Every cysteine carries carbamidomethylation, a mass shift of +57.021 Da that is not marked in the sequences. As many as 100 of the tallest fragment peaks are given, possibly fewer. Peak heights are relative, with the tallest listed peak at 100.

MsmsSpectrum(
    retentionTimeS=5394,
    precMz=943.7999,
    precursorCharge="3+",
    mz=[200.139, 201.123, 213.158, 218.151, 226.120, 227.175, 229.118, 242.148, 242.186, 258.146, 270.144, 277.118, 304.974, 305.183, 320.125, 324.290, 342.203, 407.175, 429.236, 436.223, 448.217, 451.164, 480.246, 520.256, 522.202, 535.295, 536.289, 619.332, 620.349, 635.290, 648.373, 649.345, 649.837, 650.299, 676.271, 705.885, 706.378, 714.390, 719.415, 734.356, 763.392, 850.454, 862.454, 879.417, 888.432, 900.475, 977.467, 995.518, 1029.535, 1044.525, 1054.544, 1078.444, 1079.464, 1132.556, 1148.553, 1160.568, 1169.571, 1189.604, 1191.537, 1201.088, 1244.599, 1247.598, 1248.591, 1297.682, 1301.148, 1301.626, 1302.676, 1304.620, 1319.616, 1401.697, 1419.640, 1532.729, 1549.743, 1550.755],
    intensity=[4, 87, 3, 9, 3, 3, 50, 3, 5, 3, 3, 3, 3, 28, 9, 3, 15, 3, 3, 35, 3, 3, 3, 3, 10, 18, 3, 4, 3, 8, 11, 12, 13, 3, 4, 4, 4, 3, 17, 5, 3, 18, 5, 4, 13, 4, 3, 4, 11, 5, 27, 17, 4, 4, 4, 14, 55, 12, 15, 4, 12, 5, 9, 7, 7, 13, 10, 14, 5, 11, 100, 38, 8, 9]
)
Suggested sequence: DILSSIDREMSGDLKDGFMALVMSAK
Assignment confidence: very high, 99%
Monoisotopic mass: 2828.3758 Da | Bond coverage: 19 of 25 | From protein: Annexin (DPMN_036687, A0A9D4RP24) | Position in protein: 233-258 | Protein's organism: Dreissena polymorpha | Stretches of unproven order: D1-I2, S5-R8, G17-F18, A25-K26
Fragment assignments:
| m/z | ion |
|---|---|
| 200.14 | y2-18 |
| 201.12 | a2 |
| 213.16 | internal LV |
| 218.15 | y2 |
| 227.18 | internal IL |
| 229.12 | b2 |
| 242.19 | internal LK |
| 305.18 | y3 |
| 320.13 | internal DGF |
| 342.20 | b3 |
| 407.18 | internal GFMA |
| 429.24 | b4 |
| 436.22 | y4 |
| 448.22 | internal KDGF |
| 451.16 | internal DGFM |
| 535.30 | y5 |
| 648.37 | y6 |
| 649.35 | y12^2 |
| 705.89 | y13^2 |
| 719.42 | y7 |
| 763.39 | y14^2 |
| 850.45 | y8 |
| 879.42 | b16-18^2 |
| 888.43 | b16^2 |
| 900.48 | b8 |
| 1029.54 | b9 |
| 1054.54 | y10 |
| 1148.55 | y21-18^2 |
| 1160.57 | b10 |
| 1169.57 | y11 |
| 1201.09 | y22^2 |
| 1244.60 | y23^2 |
| 1247.60 | b11 |
| 1297.68 | y12 |
| 1301.15 | y24^2 |
| 1304.62 | b12 |
| 1419.64 | b13 |
| 1532.73 | b14 |

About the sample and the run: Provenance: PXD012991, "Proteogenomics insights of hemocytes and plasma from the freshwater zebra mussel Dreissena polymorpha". The biological material was derived from Dreissena polymorpha. The proteins had been digested by trypsin. Mass spectrometer used: Q Exactive.